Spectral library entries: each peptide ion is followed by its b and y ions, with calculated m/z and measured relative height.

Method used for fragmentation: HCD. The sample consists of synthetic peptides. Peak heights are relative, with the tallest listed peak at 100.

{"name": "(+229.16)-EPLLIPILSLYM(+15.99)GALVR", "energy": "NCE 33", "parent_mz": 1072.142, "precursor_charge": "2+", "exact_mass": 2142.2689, "mass_to_charge": [175.1190,359.2128,387.2714,456.2656,458.3085,515.3300,569.3496,674.8865,682.4337,795.5178,1025.5448,1118.7386,1138.6289,1205.7706,1348.7657,1461.8497,1785.0707], "I": [9,100,1,6,1,4,23,1,69,68,2,3,2,1,21,3,2], "annotation": ["y1+","b1+","y3+","b2+","y4+","y5+","b3+","y12++","b4+","b5+","y9+","b8+","y10+","b9+","y12+","y13+","y16+"]}

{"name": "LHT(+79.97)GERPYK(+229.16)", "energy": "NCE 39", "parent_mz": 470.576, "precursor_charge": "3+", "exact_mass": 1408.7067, "mass_to_charge": [251.1503,318.6996,376.2757,396.7501,461.2714,489.7821,539.3391,636.3918], "I": [81,9,37,25,8,100,15,61], "annotation": ["b2+","y3++","y1+","y4++","y5++","y6++","y2+","y3+"]}

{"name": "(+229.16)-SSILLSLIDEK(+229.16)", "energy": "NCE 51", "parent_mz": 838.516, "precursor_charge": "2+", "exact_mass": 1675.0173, "mass_to_charge": [317.2022,404.2343,505.3183,517.3184,620.3453,630.4024,733.4293,743.4865,830.5185], "I": [44,100,14,59,4,36,2,11,5], "annotation": ["b1+","b2+","y2+","b3+","y3+","b4+","y4+","b5+","b6+"]}

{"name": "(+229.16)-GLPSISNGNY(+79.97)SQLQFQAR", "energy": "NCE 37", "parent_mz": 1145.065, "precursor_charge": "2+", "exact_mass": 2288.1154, "mass_to_charge": [175.1190,246.1561,287.1917,374.2146,400.2757,497.3285,521.2831,584.3605,649.3416,697.4446,762.4257,784.4766,890.4843,898.5195,955.5410,977.5163,1069.5840,1220.5460,1312.6136,1334.5889,1391.6104,1505.6533,1527.7042,1592.6853,1705.7694,1889.8541], "I": [28,8,81,10,100,4,16,30,12,17,8,7,7,7,3,8,5,3,4,3,7,2,3,7,2,8], "annotation": ["y1+","y2+","b1+","y3+","b2+","b3+","y4+","b4+","y5+","b5+","y6+","b6+","y7+","b7+","b8+","y8+","b9+","y9+","b10+","y10+","y11+","y12+","b12+","y13+","y14+","y16+"]}

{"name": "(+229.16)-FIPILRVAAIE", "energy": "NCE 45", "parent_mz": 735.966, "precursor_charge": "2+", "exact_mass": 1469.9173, "mass_to_charge": [148.0604,261.1445,377.2386,485.3260,490.3227,534.8602,570.3787,587.3754,605.8973,658.3882,700.4595,771.4723,813.5436,884.5564,981.6091,1094.6932,1139.7502], "I": [5,6,100,12,68,3,5,6,5,4,46,4,8,3,33,7,3], "annotation": ["y1+","y2+","b1+","b6++","b2+","b7++","b8++","b3+","b9++","y6+","b4+","y7+","b5+","y8+","y9+","y10+","b8+"]}

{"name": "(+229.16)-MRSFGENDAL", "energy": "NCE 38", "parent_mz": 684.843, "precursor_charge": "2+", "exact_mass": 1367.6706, "mass_to_charge": [132.1019,203.1390,361.2107,404.7205,469.2418,517.3118,526.2632,583.7767,619.2953,937.4763,1051.5193,1166.5461], "I": [7,4,2,2,9,1,8,100,10,2,2,4], "annotation": ["y1+","y2+","b1+","b5++","b6++","b2+","b7++","b8++","b9++","b6+","b7+","b8+"]}

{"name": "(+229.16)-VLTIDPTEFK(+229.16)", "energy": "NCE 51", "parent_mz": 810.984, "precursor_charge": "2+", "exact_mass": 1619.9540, "mass_to_charge": [329.2386,376.2757,442.3227,523.3442,543.3704,652.3867,656.4544,753.4344,771.4814,850.4872], "I": [100,20,46,12,20,3,1,3,6,4], "annotation": ["b1+","y1+","b2+","y2+","b3+","y3+","b4+","y4+","b5+","y5+"]}

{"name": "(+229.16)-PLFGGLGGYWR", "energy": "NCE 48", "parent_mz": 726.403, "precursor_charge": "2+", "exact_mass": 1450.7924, "mass_to_charge": [175.1190,327.2230,361.1983,440.3070,524.2616,581.2831,587.3754,638.3045,644.3969,701.4184,751.3886,808.4100,814.5024,865.4315,871.5239,928.5453,1012.4999,1125.5840], "I": [100,10,14,47,3,3,16,6,11,35,2,3,8,7,14,10,7,2], "annotation": ["y1+","b1+","y2+","b2+","y3+","y4+","b3+","y5+","b4+","b5+","y6+","y7+","b6+","y8+","b7+","b8+","y9+","y10+"]}